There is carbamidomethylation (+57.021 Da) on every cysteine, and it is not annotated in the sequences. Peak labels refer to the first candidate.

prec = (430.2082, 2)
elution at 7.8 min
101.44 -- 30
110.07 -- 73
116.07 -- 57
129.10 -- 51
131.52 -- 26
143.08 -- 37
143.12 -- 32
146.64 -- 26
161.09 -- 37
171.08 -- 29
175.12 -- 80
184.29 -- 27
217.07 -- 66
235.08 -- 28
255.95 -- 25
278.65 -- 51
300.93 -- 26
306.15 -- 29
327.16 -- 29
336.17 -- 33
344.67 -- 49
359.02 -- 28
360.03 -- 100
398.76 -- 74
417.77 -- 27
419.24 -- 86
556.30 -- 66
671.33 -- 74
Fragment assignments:
* 175.12 = y1 +R
* 306.15 = y2 +M
* 419.24 = y3 +L
* 556.30 = y4 +H
* 278.65 = y4²⁺
* 671.33 = y5 +D
* 336.17 = y5²⁺
* 327.16 = y5-H2O²⁺
* 171.08 = b2-H2O
* 161.09 = a2
* 110.07 = immonium H
Match: STDHLMR
Est. probability: 98%
Other possibilities: n/a
Modifications: none; Elemental formula: C34H58N12O12S; Theoretical neutral mass: 858.4018 Da; Matched intensity: 45%; Taxon: Anncaliia algerae; Precursor neutral mass: 858.402 Da; Residues the ladder does not order: S1-T2

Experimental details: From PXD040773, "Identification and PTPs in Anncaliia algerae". Material from Anncaliia algerae was analysed. Sample details: material: purified polar tubes from germinated spores; extract: sequential extract: 2.5% SDS, then 2.5% SDS with 100 mM DTT. The proteins underwent trypsin digestion. MS/MS on Q Exactive HF, fragmentation by HCD.